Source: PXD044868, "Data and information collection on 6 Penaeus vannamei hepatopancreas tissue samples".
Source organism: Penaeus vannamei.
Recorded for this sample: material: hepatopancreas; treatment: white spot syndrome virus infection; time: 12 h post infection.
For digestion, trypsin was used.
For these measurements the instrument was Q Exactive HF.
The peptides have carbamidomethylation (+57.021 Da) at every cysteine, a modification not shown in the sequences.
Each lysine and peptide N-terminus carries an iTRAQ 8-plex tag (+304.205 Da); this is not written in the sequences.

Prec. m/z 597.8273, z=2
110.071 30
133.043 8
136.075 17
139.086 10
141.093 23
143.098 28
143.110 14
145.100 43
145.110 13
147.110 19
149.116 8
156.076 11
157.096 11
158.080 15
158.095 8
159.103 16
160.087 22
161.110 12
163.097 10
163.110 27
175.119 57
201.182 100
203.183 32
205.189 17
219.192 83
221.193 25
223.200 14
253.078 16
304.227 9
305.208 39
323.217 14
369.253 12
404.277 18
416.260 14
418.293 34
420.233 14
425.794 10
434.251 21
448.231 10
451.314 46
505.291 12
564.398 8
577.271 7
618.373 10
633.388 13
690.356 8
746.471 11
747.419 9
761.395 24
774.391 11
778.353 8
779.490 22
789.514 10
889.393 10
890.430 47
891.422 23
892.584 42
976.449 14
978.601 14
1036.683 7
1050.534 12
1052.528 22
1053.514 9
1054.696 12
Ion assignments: 133.043 [immonium C(cam)]; 158.095 [y1-NH3]; 175.119 [y1]; 434.251 [b1]; 448.231 [y3]; 505.291 [b2]; 577.271 [y4]; 618.373 [b3]; 690.356 [y5]; 747.419 [b4]; 761.395 [y6]
Possible identities:
1. EAIECLR, 0.90
Chemical formula: C43[13C]7H87N14[15N]O16S
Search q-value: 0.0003
Observed mass: 1193.640 Da